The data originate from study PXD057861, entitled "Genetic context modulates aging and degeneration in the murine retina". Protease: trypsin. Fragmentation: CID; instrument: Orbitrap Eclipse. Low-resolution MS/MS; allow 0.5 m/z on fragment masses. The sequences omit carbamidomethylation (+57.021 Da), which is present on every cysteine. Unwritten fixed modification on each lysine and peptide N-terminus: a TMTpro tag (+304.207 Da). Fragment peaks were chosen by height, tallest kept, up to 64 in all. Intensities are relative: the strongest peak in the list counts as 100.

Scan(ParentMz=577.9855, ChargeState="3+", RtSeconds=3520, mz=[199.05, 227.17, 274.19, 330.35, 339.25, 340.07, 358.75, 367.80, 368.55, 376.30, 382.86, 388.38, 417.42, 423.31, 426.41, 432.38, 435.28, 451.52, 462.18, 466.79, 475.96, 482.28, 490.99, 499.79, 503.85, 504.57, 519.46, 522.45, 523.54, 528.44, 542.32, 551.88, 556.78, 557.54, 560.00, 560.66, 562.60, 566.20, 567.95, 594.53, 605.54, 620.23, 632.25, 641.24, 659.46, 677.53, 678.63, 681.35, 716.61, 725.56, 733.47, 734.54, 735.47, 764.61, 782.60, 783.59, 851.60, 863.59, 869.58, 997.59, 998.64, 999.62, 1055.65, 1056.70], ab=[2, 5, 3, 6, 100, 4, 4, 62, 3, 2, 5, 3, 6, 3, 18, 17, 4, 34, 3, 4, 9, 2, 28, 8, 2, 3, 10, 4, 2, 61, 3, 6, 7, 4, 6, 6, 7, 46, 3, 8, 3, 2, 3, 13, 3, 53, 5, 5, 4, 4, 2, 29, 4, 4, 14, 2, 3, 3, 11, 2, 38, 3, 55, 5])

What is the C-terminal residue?
The residue is lysine (K).

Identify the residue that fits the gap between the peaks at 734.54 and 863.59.
A residue mass of 129.04, that of glutamate (E), matches the observed gap of 129.05.

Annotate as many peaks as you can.
451.52 -> y1 +K | 677.53 -> y3 +PE | 339.25 -> y3++ | 734.54 -> y4 +G | 367.80 -> y4++ | 863.59 -> y5 +E | 432.38 -> y5++ | 475.96 -> y6++ +S | 605.54 -> y9++ +AST | 376.30 -> b1 +A | 594.53 -> b3 +FA | 782.60 -> b5 +ST | 869.58 -> b6 +S | 998.64 -> b7 +E | 499.79 -> b7++ | 1055.65 -> b8 +G | 528.44 -> b8++ | 641.24 -> b10++ +PE | 716.61 -> y4-H2O | 382.86 -> b5-H2O++ | 851.60 -> b6-H2O | 426.41 -> b6-H2O++ | 490.99 -> b7-H2O++ | 519.46 -> b8-H2O++ | 567.95 -> b9-H2O++ | 678.63 -> y3 M+1 | 735.47 -> y4 M+1 | 783.59 -> b5 M+1 | 999.62 -> b7 M+1 | 1056.70 -> b8 M+1

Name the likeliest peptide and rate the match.
AFASTSEGPEK, probability 0.99

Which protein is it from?
Soluble lamin-associated protein of 75 kDa (Fam169a, Q5XG69), residues 309 to 319.

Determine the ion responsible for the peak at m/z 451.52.
The peak at m/z 451.52 comes from y1, that is, the last residue (K), charge 1+.

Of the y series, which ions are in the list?
y1, y3, y4, y5, y6 and y9.

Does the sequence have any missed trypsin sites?
Zero.